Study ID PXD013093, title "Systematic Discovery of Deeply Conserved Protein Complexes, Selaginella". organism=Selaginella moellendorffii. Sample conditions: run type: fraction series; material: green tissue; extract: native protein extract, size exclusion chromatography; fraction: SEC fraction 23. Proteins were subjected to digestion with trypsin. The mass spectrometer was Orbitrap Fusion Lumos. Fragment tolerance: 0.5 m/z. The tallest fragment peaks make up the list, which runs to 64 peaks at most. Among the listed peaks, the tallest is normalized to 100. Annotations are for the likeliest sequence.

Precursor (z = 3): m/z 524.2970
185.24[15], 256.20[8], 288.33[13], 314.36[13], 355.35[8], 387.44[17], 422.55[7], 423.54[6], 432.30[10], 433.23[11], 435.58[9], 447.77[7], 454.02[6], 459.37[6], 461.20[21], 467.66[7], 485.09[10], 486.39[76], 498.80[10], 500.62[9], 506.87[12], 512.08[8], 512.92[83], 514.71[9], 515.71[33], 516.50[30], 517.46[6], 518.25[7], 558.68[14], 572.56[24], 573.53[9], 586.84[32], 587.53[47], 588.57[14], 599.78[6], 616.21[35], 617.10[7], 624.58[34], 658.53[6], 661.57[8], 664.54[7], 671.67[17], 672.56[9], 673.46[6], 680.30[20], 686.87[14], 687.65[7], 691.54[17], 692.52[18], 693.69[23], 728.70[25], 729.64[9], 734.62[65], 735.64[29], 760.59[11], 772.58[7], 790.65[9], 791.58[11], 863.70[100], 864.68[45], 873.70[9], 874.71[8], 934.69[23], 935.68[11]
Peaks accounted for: 728.70 -> y6 | 572.56 -> y4 | 671.67 -> y5 | 185.24 -> b2 | 500.62 -> b10^2 | 573.53 -> y4 iso1 | 672.56 -> y5 iso1 | 435.58 -> y3 | 256.20 -> b3 | 422.55 -> b8^2 | 658.53 -> y11^2
Likeliest peptide: IAAFLVDLGVHPYR
Match probability: 90%
Precursor error: +1.5 ppm | Share of listed intensity explained: 12% | Backbone bonds with an ion: 6 of 13 | Precursor neutral mass: 1569.869 Da | Order taken from the database: I1-A2, F4-L8, P12-R14